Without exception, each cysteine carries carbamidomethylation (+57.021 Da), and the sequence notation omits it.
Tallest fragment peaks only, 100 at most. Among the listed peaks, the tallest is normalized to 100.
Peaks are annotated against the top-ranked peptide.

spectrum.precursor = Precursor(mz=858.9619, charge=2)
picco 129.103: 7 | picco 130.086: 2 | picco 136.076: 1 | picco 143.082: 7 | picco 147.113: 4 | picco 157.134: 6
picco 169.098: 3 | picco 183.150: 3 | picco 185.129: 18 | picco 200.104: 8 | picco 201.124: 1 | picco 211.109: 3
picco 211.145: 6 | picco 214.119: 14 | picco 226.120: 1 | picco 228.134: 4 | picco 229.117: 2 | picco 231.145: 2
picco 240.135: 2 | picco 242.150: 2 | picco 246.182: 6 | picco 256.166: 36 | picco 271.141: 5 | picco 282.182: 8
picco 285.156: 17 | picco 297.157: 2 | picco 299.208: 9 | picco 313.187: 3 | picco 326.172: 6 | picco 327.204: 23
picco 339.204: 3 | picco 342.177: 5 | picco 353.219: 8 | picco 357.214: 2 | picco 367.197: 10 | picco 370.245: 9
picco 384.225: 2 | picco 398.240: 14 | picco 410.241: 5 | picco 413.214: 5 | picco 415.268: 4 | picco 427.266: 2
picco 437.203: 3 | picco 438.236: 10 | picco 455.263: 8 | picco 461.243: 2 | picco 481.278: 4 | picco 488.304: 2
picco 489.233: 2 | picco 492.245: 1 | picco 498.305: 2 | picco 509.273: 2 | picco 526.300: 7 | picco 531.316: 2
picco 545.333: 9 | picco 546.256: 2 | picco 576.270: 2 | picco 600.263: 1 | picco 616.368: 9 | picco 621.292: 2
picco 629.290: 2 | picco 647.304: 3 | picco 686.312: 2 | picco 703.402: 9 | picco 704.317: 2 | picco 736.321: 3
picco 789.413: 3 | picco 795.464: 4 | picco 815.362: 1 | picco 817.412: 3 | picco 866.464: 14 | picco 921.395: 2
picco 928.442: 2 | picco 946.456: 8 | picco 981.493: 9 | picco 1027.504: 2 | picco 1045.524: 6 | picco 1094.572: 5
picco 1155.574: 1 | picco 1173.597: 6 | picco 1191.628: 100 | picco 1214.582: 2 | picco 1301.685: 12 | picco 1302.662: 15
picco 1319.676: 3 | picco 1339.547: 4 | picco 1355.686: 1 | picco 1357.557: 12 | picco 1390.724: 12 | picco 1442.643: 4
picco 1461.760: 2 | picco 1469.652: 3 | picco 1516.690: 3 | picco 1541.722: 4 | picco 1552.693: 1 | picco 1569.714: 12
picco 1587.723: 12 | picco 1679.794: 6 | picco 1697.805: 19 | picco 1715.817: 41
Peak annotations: 147.113 -> y1 +K, 246.182 -> y2 +V, 488.304 -> y4 +LE, 545.333 -> y5 +G, 616.368 -> y6 +A, 703.402 -> y7 +S, 866.464 -> y8 +Y, 981.493 -> y9 +D, 1094.572 -> y10 +L, 1191.628 -> y11 +P, 1319.676 -> y12 +Q, 1390.724 -> y13 +A, 1461.760 -> y14 +A, 185.129 -> b2 +LA, 256.166 -> b3 +A, 327.204 -> b4 +A, 398.240 -> b5 +A, 526.300 -> b6 +Q, 129.103 -> y1-H2O, 130.086 -> y1-NH3, 357.214 -> y3-H2O, 1301.685 -> y12-H2O, 1302.662 -> y12-NH3, 509.273 -> b6-NH3, 1155.574 -> b12-NH3, 157.134 -> a2, 299.208 -> a4, 370.245 -> a5, 498.305 -> a6, 143.082 -> int(AA), 183.150 -> int(PL-CO), 200.104 -> int(AQ), 201.124 -> int(LD-CO), 211.145 -> int(PL), 214.119 -> int(AAA), 226.120 -> int(QP), 229.117 -> int(LD), 242.150 -> int(AGL), 271.141 -> int(AAQ), 285.156 -> int(AAAA), 297.157 -> int(AQP), 326.172 -> int(PLD), 339.204 -> int(QPL), 342.177 -> int(AAAQ), 410.241 -> int(AQPL), 489.233 -> int(PLDY), 576.270 -> int(PLDYS), 647.304 -> int(PLDYSA), 136.076 -> immonium Y
Proposed peptide: LAAAAQPLDYSAGLEVK
ID confidence: 99%
PTMs: none
Chemical formula: C77H125N19O25
Calculated monoisotopic mass: 1715.9094 Da
Mass error: -0.1 ppm
Matched intensity: 63%
Bond coverage: 14 of 16
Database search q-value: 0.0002
Protein: Eukaryotic translation initiation factor 3 subunit L (SMACR_00095, A0A8S8ZTP2)
Taxon: Sordaria macrospora
Residues whose order the peaks leave open: L1-A2, L14-E15

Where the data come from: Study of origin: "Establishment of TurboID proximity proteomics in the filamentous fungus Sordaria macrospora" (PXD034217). The specimen is from Sordaria macrospora. Sample details: material: mycelium; medium: Sordaria Westergaard's medium with 50 nM biotin and 40 mg/L arginine; time: 4 days growth; treatment: biotin boost 10 µM, 30 min; extract: biotin affinity purification (Strep-Tactin). The digestion used trypsin. The instrument in this experiment was Q Exactive HF. Fragment peaks have been charge-reduced to 1+ wherever their charge could be determined.